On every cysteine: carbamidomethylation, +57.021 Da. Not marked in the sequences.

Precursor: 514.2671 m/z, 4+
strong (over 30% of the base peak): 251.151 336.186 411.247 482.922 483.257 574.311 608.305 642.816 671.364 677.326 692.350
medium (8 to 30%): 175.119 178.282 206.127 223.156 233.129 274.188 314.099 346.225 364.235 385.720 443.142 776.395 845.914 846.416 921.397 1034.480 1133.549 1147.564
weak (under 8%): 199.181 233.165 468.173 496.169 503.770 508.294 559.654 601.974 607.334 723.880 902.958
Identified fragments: 175.12 y1; 206.13 y3(2+); 223.16 a2; 251.15 b2; 274.19 y2; 336.19 y5(2+); 346.23 b3-H2O; 364.24 b3; 385.72 y6(2+); 411.25 y3; 482.92 y11(3+); 483.26 y11(3+) 13C; 503.77 b8(2+); 574.31 y4; 601.97 y14(3+); 608.31 b5; 642.82 b10(2+); 671.36 y5; 692.35 b11(2+); 723.88 y11(2+); 845.91 y13(2+); 846.42 y13(2+) 13C
Peptide candidates: {"HLIEDIREYDVPYHVR": "99%"}
Mods: none; Chemical formula: C93H140N26O27; Monoisotopic mass: 2053.0381 Da; Measured neutral mass: 2053.039 Da; Residues whose order the peaks leave open: H1-L2, E4-D5, I6-E8, Y9-D10

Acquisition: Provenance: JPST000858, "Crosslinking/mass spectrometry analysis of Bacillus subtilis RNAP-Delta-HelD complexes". Crosslinking mass spectrometry was used to probe how binding of the delta subunit and HelD reshapes Bacillus subtilis RNA polymerase. RNAP purified from a helD/rpoE deletion strain was assembled alone, with delta, with HelD, or with both. Each complex was crosslinked with sulfo-SDA and analysed unfractionated and as size-exclusion fractions enriched for crosslinked peptides. The sample: organism: Bacillus subtilis; material: purified RNA polymerase complex; genotype: RNAP from helD and rpoE (delta) deletion strain; treatment: HelD added; extract: SEC-enriched crosslinked peptides; fraction: SEC fraction 7. Protease for the digest: trypsin. Mass spectrometer: Orbitrap Fusion Lumos.